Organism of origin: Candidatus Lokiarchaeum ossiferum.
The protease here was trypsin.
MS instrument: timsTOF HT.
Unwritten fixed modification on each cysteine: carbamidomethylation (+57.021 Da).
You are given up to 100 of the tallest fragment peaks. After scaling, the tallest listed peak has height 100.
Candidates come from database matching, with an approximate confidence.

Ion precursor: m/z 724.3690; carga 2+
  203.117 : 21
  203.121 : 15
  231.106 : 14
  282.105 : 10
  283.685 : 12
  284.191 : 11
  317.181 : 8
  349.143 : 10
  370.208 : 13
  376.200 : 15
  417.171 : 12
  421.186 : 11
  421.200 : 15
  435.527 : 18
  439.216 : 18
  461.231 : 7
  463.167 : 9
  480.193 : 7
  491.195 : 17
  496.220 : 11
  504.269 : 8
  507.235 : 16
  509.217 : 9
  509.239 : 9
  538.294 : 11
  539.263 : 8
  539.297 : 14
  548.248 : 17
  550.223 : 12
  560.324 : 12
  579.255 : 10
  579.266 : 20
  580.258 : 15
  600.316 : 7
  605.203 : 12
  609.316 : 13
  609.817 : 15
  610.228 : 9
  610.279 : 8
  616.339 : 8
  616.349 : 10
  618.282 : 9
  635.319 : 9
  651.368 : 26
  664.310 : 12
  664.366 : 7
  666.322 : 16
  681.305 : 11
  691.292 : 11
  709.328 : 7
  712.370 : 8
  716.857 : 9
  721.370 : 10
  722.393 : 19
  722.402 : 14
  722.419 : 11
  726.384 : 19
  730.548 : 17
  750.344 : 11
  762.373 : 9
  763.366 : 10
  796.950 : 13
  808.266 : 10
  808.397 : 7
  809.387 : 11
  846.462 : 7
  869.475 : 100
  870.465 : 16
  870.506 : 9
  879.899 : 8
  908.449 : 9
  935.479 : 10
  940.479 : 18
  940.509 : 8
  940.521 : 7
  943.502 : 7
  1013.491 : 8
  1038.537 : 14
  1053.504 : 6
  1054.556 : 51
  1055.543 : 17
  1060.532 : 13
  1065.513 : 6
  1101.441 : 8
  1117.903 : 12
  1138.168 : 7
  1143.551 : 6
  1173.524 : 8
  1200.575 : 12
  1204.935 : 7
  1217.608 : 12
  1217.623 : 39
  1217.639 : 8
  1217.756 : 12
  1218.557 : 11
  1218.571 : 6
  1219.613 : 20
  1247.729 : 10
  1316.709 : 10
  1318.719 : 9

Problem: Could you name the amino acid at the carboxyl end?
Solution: Lysine, written K.

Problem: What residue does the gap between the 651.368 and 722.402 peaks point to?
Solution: Gap: 71.034 | Match: alanine (A) | Residue mass: 71.037

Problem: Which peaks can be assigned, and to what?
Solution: 439.22 y3 +EYK; 538.29 y4 +V; 651.37 y5 +L; 722.40 y6 +A; 869.48 y7 +F; 940.51 y8 +A; 1054.56 y9 +N; 1217.62 y10 +Y; 609.32 y10(2+); 1316.71 y11 +V; 579.26 b5; 1200.58 y10-NH3; 600.32 y10-H2O(2+); 491.20 b4-NH3; 203.12 a2; 496.22 int. YNAF; 609.82 y10(2+) 13C

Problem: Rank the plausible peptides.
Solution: MVYNAFALVEYK
Probability correct: 99%

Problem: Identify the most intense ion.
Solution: The signal at m/z 869.475 corresponds to y7, namely the last 7 residues (FALVEYK), charge 1+.

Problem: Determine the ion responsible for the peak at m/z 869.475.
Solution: m/z 869.475 is labelled y7, which refers to the last 7 residues (FALVEYK), charge 1+.

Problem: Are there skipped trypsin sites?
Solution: It has none.

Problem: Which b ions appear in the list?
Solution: b5.